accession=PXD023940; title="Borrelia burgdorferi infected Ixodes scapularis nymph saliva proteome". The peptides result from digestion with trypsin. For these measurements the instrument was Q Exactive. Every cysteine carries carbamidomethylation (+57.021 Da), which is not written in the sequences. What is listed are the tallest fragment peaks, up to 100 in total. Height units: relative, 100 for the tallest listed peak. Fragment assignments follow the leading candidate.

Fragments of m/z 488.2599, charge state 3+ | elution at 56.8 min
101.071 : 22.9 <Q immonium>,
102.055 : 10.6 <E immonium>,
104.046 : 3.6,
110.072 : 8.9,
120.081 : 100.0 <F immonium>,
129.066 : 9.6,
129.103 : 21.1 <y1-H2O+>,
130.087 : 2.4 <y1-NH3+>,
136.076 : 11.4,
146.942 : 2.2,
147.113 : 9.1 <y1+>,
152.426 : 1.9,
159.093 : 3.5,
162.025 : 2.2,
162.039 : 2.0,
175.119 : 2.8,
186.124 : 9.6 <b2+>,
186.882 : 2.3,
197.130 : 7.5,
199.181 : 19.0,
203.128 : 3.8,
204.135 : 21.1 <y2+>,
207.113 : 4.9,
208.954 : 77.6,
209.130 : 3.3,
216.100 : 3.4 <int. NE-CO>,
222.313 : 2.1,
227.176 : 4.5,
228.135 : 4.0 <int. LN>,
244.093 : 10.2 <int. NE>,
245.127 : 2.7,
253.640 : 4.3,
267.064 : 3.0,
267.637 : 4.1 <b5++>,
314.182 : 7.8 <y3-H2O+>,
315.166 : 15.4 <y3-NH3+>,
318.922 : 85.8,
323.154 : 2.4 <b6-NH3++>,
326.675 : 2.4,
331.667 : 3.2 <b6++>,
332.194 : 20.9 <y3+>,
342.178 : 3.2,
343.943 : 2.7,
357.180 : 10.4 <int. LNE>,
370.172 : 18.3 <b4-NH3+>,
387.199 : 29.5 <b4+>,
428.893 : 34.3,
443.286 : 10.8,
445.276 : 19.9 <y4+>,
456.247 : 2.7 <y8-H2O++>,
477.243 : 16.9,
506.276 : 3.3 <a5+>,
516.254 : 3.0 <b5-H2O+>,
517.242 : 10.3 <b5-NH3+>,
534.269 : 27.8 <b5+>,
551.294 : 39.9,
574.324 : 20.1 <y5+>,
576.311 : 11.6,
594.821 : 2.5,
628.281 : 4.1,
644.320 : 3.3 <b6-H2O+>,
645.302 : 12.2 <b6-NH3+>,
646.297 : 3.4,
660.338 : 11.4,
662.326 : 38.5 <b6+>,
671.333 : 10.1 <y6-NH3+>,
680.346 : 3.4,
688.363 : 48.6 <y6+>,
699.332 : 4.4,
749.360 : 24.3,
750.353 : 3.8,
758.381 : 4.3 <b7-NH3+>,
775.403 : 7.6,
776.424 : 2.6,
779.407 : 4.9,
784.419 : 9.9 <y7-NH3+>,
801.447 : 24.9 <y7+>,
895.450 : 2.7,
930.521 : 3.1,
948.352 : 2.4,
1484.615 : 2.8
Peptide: KGSNFQLNELQGK
Conf.: confident, 99%
Modifications: none
Intensity explained: 54%
Backbone bonds with an ion: 10 of 12
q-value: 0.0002
Measured neutral mass: 1461.758 Da
Stretches of unproven order: K1-G2, S3-N4